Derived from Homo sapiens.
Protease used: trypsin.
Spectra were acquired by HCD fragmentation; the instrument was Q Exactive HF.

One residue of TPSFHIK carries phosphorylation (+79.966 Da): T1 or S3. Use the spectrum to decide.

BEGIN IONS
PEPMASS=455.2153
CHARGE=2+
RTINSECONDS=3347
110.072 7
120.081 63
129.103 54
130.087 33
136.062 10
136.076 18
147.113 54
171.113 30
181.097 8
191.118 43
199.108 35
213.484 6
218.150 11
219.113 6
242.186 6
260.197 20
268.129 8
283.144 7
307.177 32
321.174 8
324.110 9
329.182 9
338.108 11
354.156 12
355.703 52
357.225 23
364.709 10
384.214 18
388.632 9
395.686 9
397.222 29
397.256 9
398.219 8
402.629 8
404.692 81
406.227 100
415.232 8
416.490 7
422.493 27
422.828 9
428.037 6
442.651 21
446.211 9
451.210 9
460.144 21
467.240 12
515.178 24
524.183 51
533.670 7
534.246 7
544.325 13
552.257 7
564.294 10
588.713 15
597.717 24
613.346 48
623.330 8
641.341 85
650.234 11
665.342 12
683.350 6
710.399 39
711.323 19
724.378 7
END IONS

S3 is the site: TPS(+79.97)FHIK. On the basis of b2+ at 199.108, y6++ at 404.692 and y5+ at 711.323, the site that fits is S3, not T1.

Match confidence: 99%
Fragment annotation: 110.072 Imm-H; 120.081 Imm-F; 129.103 y1-H2O+; 130.087 y1-NH3+; 147.113 y1+; 171.113 a2+; 181.097 b2-H2O+; 199.108 b2+; 242.186 y2-H2O+; 260.197 y2+; 268.129 b3-H3PO4+; 307.177 y5-H3PO4++; 338.108 a3+; 355.703 y6-H3PO4++; 395.686 y6-H2O++; 397.256 y3+; 398.219 internal-FHI; 404.692 y6++; 406.227 precursor-H3PO4++; 446.211 precursor-H2O++; 544.325 y4+; 552.257 b5-H3PO4+; 613.346 y5-H3PO4+; 650.234 b5+; 665.342 b6-H3PO4+; 710.399 y6-H3PO4+; 711.323 y5+